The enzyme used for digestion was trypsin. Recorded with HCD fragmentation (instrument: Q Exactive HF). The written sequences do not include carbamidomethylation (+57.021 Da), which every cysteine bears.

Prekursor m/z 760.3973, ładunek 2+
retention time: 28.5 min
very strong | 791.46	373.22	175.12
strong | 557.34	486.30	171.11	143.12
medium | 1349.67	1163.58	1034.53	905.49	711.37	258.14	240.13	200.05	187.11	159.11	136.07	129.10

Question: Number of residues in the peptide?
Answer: A total of 14 residues.

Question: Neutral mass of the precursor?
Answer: Computed: 1518.780 Da. Method: (m/z − 1.00728) × 2.

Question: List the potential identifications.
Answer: AVSVEENPHAIPTR
Probability: 99%

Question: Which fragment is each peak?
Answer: a2 143.12, internal VS-CO 159.11, b2 171.11, y1 175.12, internal VS 187.11, b3-H2O 240.13, b3 258.14, y3 373.22, y4 486.30, y5 557.34, y7 791.46, y8 905.49, y9 1034.53, y10 1163.58, y12 1349.67